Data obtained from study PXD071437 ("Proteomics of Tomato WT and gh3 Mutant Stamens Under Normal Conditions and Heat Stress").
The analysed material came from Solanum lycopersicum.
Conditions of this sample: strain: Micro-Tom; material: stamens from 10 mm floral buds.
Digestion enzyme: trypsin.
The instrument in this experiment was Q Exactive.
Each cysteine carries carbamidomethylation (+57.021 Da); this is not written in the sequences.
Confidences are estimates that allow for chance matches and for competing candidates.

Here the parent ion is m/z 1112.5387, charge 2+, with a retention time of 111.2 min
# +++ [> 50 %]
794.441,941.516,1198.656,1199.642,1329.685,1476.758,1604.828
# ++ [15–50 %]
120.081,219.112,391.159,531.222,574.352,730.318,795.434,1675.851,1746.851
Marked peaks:
574.35: y6
794.44: y8
941.52: y9
1198.66: y12
1329.69: y13
1476.76: y14
1604.83: y16
1675.85: y17
219.11: b2
391.16: b4
531.22: b6-H2O
730.32: b9-H2O
120.08: immonium F
Putative peptide: FAGDSAAGAFMGSIFGYGSGLIK (high)
Modifications: none
Chemical formula: C102H150N24O30S
Matched intensity: 85%
Bonds covered: 10 of 22
Protein: Uncharacterized protein (LOC101256690, A0A3Q7HFU6)
Taxon: Solanum lycopersicum
Observed mass: 2223.063 Da
Order not fixed by the main ion series: F1-A2, G3-D4, S5-A6, G8-A9, G12-I14, G16-Y17, G18-K23